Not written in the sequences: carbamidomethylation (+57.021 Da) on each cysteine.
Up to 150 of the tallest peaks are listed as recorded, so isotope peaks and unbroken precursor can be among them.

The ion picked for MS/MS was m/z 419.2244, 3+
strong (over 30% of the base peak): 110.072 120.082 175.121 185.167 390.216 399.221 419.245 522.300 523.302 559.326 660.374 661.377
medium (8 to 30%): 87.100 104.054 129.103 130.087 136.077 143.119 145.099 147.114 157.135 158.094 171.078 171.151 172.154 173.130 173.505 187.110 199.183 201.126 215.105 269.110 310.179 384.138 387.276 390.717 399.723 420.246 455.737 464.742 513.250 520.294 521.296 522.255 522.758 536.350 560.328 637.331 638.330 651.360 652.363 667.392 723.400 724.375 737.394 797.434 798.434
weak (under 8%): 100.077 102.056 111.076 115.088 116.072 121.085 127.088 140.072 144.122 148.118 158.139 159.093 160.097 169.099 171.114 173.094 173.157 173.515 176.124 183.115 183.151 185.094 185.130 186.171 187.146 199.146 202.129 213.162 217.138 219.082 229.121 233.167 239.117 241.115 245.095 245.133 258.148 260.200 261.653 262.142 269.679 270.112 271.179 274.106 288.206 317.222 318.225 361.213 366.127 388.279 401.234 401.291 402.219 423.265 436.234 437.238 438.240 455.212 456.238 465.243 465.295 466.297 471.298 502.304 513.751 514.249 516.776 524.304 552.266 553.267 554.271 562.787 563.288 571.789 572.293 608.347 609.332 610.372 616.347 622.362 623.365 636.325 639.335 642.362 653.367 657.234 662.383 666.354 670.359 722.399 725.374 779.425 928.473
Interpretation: LVDMHTGDVLR
Reliability: very strong, 99%
Also possible: none
Mods: none
Explained intensity: 41%
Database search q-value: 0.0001
Neutral mass: 1254.651 Da
Stretches of unproven order: none
Peak labels: 175.121 -> y1 +R; 288.206 -> y2 +L; 387.276 -> y3 +V; 502.304 -> y4 +D; 559.326 -> y5 +G; 660.374 -> y6 +T; 797.434 -> y7 +H; 399.221 -> y7^2; 928.473 -> y8 +M; 464.742 -> y8^2; 522.255 -> y9^2 +D; 571.789 -> y10^2 +V; 213.162 -> b2 +LV; 158.094 -> y1-NH3; 271.179 -> y2-NH3; 642.362 -> y6-H2O; 779.425 -> y7-H2O; 390.216 -> y7-H2O^2; 455.737 -> y8-H2O^2; 513.250 -> y9-H2O^2; 562.787 -> y10-H2O^2; 310.179 -> b3-H2O; 185.167 -> a2; 274.106 -> internal-TGD; 384.138 -> internal-DMH; 104.054 -> imm(M); 110.072 -> imm(H); 111.076 -> imm(H) 13C; 176.124 -> y1 13C; 186.171 -> a2 13C; 388.279 -> y3 13C; 390.717 -> y7-H2O^2 13C; 399.723 -> y7^2 13C; 456.238 -> y8-H2O^2 13C; 465.243 -> y8^2 13C; 513.751 -> y9-H2O^2 13C; 514.249 -> y9-H2O^2 13C2; 522.758 -> y9^2 13C; 560.328 -> y5 13C; 563.288 -> y10-H2O^2 13C; 572.293 -> y10^2 13C; 661.377 -> y6 13C; 662.383 -> y6 13C2; 798.434 -> y7 13C

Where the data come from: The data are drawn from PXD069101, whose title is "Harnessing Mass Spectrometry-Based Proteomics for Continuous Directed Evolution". This one is from Saccharomyces cerevisiae. Conditions of this sample: method: nano C18 LC, Orbitrap Fusion DDA, label-free. Protease for the digest: trypsin. Fragment ions were generated by HCD.